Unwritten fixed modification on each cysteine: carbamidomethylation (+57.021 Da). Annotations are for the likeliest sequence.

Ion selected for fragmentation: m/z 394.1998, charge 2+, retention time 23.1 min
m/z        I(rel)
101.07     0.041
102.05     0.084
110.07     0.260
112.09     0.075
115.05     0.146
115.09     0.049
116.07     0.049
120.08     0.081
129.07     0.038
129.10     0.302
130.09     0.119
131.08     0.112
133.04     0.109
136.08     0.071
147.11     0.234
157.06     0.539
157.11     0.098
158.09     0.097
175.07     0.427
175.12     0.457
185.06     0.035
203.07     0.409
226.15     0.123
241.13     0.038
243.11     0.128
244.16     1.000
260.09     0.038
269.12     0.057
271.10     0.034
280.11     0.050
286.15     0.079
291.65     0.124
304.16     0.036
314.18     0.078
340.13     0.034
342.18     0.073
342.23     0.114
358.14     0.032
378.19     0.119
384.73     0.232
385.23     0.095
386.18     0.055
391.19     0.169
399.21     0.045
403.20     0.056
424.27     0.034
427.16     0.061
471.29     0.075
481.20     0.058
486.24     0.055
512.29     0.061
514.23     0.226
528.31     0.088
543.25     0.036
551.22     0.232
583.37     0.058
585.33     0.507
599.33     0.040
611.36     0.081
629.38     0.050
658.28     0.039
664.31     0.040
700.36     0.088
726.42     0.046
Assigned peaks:
147.11  y1
244.16  y2
471.29  y5
528.31  y6
585.33  y7
700.36  y8
203.07  b2
260.09  b3
129.10  y1-H2O
130.09  y1-NH3
226.15  y2-H2O
185.06  b2-H2O
427.16  b6-H2O
175.07  a2
243.11  int. GGGA
Potential peptides:
* SDGGGAVPK 0.99
Modifications: none | Formula: C32H54N10O13 | Calculated mass: 786.3872 Da | Intensity explained: 43% | Protein: F-actin-uncapping protein LRRC16A (CARMIL1, Q5VZK9) | Protein positions: 1206-1214 | Species: Homo sapiens | Precursor neutral mass: 786.385 Da

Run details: Derived from Homo sapiens. Proteins were subjected to digestion with trypsin. Ion dissociation was performed by HCD.